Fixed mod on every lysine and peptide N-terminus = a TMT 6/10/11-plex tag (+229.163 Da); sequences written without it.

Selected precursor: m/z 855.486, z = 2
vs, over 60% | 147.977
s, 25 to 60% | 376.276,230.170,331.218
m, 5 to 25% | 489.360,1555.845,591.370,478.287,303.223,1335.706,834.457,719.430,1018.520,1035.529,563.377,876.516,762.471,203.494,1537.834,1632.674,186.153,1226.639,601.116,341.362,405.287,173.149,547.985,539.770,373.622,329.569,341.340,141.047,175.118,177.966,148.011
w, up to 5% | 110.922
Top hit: TFLQDNSWIK
Confidence: 0.99
Next best: none found
Mods: only the fixed ones
Chemical formula: C74[13C]8H126N16[15N]2O21
Monoisotopic mass: 1708.9554 Da
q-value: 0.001
Observed mass: 1708.957 Da
Order not fixed by the main ion series: none
What each peak is: 230.17 [intact tag], 303.22 [a1], 331.22 [b1], 376.28 [y1], 478.29 [b2], 489.36 [y2], 563.38 [a3], 591.37 [b3], 719.43 [b4], 762.47 [y4], 834.46 [b5], 876.52 [y5], 1035.53 [b7]

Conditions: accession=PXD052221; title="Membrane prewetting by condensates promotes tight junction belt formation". The material is from Canis lupus familiaris. Time-resolved APEX2 proximity proteomics of ZO-1 in MDCK-II cells after a calcium switch, to follow how tight junction composition changes during belt assembly. Samples are compared with the calcium-depleted state (time zero) using TMT10plex labelling. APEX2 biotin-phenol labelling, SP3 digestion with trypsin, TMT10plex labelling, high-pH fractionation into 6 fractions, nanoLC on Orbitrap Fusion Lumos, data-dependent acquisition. Sample details: strain: MDCK-II. Proteolysis: trypsin. Spectra were acquired on Orbitrap Fusion Lumos.